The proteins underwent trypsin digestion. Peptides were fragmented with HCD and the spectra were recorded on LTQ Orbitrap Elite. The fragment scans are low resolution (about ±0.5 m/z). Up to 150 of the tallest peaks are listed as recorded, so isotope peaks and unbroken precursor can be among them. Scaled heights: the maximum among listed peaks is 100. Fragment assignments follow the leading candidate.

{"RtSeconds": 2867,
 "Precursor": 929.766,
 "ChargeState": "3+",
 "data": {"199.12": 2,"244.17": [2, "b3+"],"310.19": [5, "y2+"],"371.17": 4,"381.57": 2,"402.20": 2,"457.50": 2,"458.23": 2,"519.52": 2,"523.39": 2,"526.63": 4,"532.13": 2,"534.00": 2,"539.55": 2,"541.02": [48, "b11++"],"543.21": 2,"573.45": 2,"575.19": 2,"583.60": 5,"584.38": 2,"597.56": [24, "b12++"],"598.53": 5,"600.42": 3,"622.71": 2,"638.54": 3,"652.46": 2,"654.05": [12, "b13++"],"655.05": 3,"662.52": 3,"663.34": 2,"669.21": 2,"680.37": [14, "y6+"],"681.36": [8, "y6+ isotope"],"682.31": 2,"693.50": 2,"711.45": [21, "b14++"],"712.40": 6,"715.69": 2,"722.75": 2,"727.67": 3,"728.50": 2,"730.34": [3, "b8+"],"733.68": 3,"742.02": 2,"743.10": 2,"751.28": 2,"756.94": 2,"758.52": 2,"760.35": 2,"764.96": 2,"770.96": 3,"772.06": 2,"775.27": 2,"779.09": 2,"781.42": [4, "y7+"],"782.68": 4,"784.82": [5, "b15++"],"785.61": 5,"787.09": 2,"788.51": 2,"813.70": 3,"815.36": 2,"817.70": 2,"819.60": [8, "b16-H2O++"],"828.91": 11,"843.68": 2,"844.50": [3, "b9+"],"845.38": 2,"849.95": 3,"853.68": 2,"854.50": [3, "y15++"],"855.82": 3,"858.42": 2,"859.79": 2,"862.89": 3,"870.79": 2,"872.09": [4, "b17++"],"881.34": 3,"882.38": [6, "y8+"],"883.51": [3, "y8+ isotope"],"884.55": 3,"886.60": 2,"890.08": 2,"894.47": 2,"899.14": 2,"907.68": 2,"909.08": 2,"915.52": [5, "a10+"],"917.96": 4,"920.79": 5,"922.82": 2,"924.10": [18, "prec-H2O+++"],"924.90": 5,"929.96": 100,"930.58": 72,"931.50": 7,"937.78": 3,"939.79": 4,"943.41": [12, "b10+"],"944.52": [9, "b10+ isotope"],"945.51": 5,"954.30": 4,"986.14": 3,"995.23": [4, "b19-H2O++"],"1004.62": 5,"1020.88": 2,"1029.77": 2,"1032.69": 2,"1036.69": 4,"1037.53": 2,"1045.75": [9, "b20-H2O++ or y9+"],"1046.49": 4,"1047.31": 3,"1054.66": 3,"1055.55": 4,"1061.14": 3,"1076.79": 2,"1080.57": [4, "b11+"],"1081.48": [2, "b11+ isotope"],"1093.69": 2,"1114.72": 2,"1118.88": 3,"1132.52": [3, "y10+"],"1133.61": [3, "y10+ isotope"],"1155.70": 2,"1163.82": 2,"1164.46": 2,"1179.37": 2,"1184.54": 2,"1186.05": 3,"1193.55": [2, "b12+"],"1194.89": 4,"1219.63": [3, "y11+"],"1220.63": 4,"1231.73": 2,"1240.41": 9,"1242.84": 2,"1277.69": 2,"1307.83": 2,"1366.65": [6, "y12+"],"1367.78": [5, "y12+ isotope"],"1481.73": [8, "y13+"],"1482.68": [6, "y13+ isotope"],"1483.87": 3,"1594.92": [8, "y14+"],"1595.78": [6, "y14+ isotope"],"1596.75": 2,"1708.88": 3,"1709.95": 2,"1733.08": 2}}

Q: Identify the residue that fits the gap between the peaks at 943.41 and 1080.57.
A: It works out to 137.16, which fits histidine (H) (residue mass 137.06).

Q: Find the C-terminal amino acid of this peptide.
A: The residue is lysine (K).

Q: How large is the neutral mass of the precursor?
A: Neutral mass = 3 × (m/z − 1.00728) = 2786.276 Da.

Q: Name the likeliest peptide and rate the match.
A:
1) GADRASGDNVHIIDFSSYTTPGTDYK: 99%

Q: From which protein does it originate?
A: Glucanase (Ccel_0732, B8I7V4, Ruminiclostridium cellulolyticum), residues 262 to 287.